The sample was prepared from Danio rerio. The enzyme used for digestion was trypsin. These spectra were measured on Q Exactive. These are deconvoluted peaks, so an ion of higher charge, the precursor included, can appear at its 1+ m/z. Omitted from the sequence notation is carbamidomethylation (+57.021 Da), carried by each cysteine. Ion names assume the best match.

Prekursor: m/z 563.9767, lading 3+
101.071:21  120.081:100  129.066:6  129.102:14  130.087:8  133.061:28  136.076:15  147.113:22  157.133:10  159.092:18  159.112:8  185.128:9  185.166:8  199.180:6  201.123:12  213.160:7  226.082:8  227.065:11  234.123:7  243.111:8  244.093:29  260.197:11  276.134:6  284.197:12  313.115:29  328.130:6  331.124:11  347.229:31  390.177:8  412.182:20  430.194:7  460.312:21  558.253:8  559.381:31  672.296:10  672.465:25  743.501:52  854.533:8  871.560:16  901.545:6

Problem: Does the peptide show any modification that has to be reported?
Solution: No, nothing to report.

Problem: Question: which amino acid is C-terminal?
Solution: K (lysine).

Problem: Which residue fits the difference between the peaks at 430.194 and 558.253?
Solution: Between the peaks lies a gap of 128.059, matching glutamine (Q), for which the residue mass is 128.059.

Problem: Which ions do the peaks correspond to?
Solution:
101.07	immonium Q
120.08	immonium F
129.10	y1-H2O
130.09	y1-NH3
147.11	y1
157.13	int(AI-CO)
185.13	int(AI)
185.17	int(IV-CO)
201.12	int(IS)
213.16	int(IV)
226.08	b2-H2O
227.07	b2-NH3
243.11	int(QN)
244.09	b2
260.20	y2
276.13	int(FQ)
284.20	int(AIV)
313.12	b3-H2O
331.12	b3
347.23	y3
390.18	int(QNF)
412.18	b4-H2O
430.19	b4
460.31	y4
558.25	b5
559.38	y5
672.30	b6
672.47	y6
743.50	y7
854.53	y8-NH3
871.56	y8

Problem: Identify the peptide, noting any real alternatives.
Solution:
1) DQSVQNFQAIVISLK - 0.99

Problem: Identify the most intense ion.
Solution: Peak at m/z 120.081, assigned immonium F: the immonium ion of phenylalanine.

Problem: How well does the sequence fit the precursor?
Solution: m/z (calc) = 563.9772; error = -0.9 ppm.